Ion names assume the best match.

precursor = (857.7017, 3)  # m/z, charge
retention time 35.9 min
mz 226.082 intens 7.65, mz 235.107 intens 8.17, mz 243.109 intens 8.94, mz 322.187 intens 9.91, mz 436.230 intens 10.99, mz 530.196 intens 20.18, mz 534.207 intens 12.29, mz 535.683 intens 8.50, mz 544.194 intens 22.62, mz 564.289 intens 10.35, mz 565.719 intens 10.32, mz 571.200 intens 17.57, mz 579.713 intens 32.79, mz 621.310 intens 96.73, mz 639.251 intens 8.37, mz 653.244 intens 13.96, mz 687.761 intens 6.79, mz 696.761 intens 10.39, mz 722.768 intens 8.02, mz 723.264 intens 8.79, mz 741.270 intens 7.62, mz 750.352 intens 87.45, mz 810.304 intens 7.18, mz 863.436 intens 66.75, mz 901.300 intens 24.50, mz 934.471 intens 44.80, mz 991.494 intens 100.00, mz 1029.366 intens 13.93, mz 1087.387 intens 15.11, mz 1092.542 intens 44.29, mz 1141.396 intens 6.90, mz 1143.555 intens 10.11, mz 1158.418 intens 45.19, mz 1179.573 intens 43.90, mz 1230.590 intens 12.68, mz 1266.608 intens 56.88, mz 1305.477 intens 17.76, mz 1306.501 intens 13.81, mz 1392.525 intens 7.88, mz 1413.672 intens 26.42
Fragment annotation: 322.187 [y2], 436.230 [y3], 564.289 [y4], 621.310 [y5], 750.352 [y6], 863.436 [y7], 934.471 [y8], 991.494 [y9], 1092.542 [y10], 1179.573 [y11], 1266.608 [y12], 1413.672 [y13], 243.109 [b2], 741.270 [b7], 901.300 [b8], 1087.387 [b9], 544.194 [b9++], 1158.418 [b10], 579.713 [b10++], 1305.477 [b11], 653.244 [b11++], 1392.525 [b12], 696.761 [b12++], 226.082 [b2-NH3], 723.264 [b7-H2O], 535.683 [b9-NH3++], 1141.396 [b10-NH3], 571.200 [b10-NH3++], 687.761 [b12-H2O++], 810.304 [b15-H2O++], 235.107 [FS internal]
Hits:
  NQGHC(cam)GSC(cam)WAFSSTGALEGQNFR - secure, 99%
Monoisotopic mass: 2570.0815 Da
Precursor error: +0.7 ppm
Share of listed intensity explained: 89%
Bonds covered: 16 of 22
Protein: Cathepsin L (NEZAVI_LOCUS3115, A0A9P0E5W9)
Taxon: Nezara viridula
Neutral mass: 2570.083 Da
Order not fixed by the main ion series: N1-Q2, G3-S7, F22-R23

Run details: Organism of origin: Nezara viridula. Sample details: material: salivary glands; sex and stage: mature female; extract: soluble protein extract, trypsin digest. Protein digestion was performed with trypsin. For these measurements the instrument was Q Exactive Plus.